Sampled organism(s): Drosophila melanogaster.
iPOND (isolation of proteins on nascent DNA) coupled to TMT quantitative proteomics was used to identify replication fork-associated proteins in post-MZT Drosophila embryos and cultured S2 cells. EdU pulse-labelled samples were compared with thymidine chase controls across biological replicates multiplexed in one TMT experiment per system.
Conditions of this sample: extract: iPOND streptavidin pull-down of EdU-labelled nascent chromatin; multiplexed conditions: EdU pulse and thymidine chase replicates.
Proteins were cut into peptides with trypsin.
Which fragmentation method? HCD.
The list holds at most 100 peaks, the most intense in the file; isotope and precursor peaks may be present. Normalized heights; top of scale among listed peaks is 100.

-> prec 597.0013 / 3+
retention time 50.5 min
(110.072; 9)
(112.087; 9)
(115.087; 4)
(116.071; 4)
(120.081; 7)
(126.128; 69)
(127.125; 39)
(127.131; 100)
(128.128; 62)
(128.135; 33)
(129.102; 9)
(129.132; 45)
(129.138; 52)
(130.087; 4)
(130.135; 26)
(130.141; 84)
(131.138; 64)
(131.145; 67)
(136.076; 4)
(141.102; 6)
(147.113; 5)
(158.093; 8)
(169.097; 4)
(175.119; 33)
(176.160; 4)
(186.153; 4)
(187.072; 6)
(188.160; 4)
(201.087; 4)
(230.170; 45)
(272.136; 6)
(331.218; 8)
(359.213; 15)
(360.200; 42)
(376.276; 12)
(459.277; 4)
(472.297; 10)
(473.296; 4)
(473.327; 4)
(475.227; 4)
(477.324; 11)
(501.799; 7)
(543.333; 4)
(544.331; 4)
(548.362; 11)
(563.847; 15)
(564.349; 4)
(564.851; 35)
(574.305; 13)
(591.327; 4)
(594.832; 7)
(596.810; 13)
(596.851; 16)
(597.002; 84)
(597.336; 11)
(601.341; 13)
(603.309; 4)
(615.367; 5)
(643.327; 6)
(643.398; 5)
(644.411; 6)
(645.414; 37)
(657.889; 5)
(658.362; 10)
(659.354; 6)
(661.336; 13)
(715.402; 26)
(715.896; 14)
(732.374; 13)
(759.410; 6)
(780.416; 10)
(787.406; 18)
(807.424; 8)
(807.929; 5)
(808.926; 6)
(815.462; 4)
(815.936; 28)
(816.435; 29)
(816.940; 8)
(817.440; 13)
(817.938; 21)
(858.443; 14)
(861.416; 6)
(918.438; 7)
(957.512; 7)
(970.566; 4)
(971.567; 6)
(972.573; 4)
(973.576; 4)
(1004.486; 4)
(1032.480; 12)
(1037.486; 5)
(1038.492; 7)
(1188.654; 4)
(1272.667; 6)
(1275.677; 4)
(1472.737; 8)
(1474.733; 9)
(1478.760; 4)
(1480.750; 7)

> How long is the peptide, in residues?
12 residues long.

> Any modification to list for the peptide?
Yes, namely a TMT 6/10/11-plex tag on the N-terminus and a TMT 6/10/11-plex tag on K8.

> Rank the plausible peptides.
(+229.16)-ELEGEAVK(+229.16)DANR
Certainty: confident

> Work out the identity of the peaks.
Imm-R-NH3 at 112.09; reporter ion at 126.13; reporter ion at 127.13; reporter ion at 127.13; reporter ion at 128.13; reporter ion at 128.14; reporter ion at 129.13; reporter ion at 129.14; reporter ion at 130.14; reporter ion at 130.14; reporter ion at 131.14; reporter ion at 131.15; y1-NH3 at 158.09; y1 at 175.12; tag ion at 230.17; y2-NH3 at 272.14; a1 at 331.22; b1 at 359.21; y3 at 360.20; b2 at 472.30; b2 isotope at 473.30; y4 at 475.23; y7++ at 501.80; K(+229.16)DA internal at 544.33; precursor-NH3+++ at 591.33; y9++ at 594.83; precursor+++ at 597.00; precursor+++ isotope at 597.34; b3 at 601.34; AVK(+229.16)D internal at 643.40; b8++ at 657.89; b4 at 658.36; y10++ at 659.35; b9++ at 715.40; a5 at 759.41; b5 at 787.41; y5-NH3 at 815.46; b6 at 858.44; b7 at 957.51; y9 at 1188.65

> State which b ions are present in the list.
b1, b2, b3, b4, b5, b6, b7, b8 and b9.